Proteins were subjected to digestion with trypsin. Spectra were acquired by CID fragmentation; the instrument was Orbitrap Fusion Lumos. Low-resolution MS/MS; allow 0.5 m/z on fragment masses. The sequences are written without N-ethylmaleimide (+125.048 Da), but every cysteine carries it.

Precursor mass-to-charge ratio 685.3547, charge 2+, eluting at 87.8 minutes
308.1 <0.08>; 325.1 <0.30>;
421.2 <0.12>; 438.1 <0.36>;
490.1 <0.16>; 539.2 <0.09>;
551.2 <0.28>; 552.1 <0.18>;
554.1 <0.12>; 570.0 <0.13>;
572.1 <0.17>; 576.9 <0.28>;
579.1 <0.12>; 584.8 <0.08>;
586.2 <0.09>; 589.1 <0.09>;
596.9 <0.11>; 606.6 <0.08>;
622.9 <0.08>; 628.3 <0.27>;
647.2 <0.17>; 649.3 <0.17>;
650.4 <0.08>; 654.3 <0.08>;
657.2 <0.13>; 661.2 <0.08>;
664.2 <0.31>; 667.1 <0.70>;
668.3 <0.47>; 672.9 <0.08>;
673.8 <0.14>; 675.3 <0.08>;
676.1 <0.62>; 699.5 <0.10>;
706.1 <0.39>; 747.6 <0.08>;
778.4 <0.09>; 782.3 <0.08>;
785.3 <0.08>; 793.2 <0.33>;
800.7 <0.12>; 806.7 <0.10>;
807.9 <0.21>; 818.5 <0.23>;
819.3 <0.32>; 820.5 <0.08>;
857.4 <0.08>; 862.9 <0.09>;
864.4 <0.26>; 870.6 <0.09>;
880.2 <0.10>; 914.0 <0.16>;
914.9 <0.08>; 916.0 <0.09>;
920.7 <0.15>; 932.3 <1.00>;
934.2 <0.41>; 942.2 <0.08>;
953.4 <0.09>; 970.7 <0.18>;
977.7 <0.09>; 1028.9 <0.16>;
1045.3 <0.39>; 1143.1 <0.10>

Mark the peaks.
490.1 (y3 +CDK); 576.9 (y4 +S); 706.1 (y5 +E); 819.3 (y6 +L); 932.3 (y7 +I); 1045.3 (y8 +I); 628.3 (y10(2+) +PL); 325.1 (b3 +NPL); 438.1 (b4 +I); 551.2 (b5 +I); 664.2 (b6 +L); 793.2 (b7 +E); 880.2 (b8 +S); 647.2 (b6-NH3); 676.1 (prec-H2O(2+))

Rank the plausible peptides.
NPLIILESCDK - 0.99

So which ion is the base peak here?
m/z 932.3 is identified as y7, representing the last 7 residues (ILESCDK), charge 1+.

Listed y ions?
y3, y4, y5, y6, y7, y8 and y10.

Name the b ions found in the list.
b3, b4, b5, b6, b7 and b8.